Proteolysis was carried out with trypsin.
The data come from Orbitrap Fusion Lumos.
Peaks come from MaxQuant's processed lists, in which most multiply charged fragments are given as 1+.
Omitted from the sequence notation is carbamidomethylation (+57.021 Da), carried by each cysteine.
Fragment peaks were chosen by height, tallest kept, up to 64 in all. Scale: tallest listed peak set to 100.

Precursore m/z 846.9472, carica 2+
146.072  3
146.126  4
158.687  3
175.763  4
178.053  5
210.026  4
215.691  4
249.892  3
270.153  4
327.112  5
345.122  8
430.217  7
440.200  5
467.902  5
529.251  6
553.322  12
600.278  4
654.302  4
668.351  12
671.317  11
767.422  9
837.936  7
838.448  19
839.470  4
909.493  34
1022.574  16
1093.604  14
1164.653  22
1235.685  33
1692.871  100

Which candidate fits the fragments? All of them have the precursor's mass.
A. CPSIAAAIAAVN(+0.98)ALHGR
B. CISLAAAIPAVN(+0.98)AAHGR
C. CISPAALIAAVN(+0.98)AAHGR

Candidate A. b and y ions matched: 13 for A, 0 for B and 5 for C.

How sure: 99%
Fragment assignments:
327.11: b3-H2O
345.12: b3
440.20: b4-H2O
529.25: b5
553.32: y5
600.28: b6
668.35: y6
671.32: b7
767.42: y7
837.94: p-H2O++
838.45: y8
909.49: y9
1022.57: y10
1093.60: y11
1164.65: y12
1235.69: y13